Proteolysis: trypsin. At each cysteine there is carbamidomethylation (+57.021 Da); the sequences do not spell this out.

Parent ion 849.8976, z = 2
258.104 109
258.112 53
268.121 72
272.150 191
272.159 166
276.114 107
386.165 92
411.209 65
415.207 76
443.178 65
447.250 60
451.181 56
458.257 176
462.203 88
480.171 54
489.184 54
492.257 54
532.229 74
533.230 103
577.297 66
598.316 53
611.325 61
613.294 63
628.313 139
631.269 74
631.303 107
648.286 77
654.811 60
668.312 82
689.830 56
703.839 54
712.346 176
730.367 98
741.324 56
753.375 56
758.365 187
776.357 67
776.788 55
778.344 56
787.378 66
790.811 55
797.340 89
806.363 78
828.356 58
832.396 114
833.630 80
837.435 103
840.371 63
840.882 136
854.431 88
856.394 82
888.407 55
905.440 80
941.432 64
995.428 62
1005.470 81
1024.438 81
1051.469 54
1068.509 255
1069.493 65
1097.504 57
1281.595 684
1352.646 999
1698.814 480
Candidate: TVAVSGNEFYVNAAEGA (secure)
Modified residues: none
Molecular formula: C74H111N19O27
Monoisotopic mass: 1697.7897 Da
Mass error: -5.3 ppm
Intensity explained: 48%
Cleavages seen: 9 of 16
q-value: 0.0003
Marked peaks:
mz,ion
258.112,y3-H2O
272.159,b3
276.114,y3
386.165,internal-NAAE
458.257,b5
532.229,y6
611.325,b7-H2O
613.294,y7-H2O
631.303,y7
730.367,a8
758.365,b8
776.357,y8-H2O
840.882,precursor-H2O++
888.407,b9-NH3
905.440,b9
941.432,y9
1051.469,b10-NH3
1068.509,b10
1281.595,b12
1352.646,b13